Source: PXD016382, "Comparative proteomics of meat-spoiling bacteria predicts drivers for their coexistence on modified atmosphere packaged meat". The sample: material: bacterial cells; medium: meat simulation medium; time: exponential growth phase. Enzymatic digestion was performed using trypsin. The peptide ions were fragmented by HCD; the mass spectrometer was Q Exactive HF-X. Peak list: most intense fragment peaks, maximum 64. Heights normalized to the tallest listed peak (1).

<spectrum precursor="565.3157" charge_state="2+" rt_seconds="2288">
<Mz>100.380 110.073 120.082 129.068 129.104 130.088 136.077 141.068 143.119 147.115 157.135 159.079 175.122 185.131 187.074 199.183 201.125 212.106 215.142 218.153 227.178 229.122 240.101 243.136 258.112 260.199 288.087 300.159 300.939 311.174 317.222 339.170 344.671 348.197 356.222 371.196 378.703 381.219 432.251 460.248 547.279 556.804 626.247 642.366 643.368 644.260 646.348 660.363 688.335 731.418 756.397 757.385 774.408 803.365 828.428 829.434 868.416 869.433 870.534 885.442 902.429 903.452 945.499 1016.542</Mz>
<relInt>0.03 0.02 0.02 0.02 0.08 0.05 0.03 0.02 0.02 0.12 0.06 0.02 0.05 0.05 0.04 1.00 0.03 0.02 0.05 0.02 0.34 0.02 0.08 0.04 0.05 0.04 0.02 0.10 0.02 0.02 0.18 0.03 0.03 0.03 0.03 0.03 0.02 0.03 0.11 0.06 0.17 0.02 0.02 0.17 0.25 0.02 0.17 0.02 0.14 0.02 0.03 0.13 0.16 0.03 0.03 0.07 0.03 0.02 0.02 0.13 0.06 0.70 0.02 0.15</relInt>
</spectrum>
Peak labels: 147.115 y1 +K, 260.199 y2 +I, 317.222 y3 +G, 432.251 y4 +D, 547.279 y5 +D, 646.348 y6 +V, 774.408 y7 +Q, 903.452 y8 +E, 1016.542 y9 +I, 227.178 b2 +II, 356.222 b3 +E, 129.104 y1-H2O, 130.088 y1-NH3, 756.397 y7-H2O, 757.385 y7-NH3, 378.703 y7-H2O++, 885.442 y8-H2O, 199.183 a2, 556.804 prec-NH3++, 215.142 int IE-CO, 240.101 int EQ-H2O, 243.136 int IE, 258.112 int EQ, 288.087 int DDG
Sequence: IIEQVDDGIK
How sure: high, 99%
Modified residues: none
Calculated monoisotopic mass: 1128.6027 Da
Bond coverage: 9 of 9
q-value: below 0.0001
Stretches of unproven order: none
Another precursor seems to contribute: ADLADPEQIR/2 at m/z 564.30, with 175.122 y1, 187.074 b2, 300.159 b3, 371.196 b4, 642.366 y5, 828.428 y7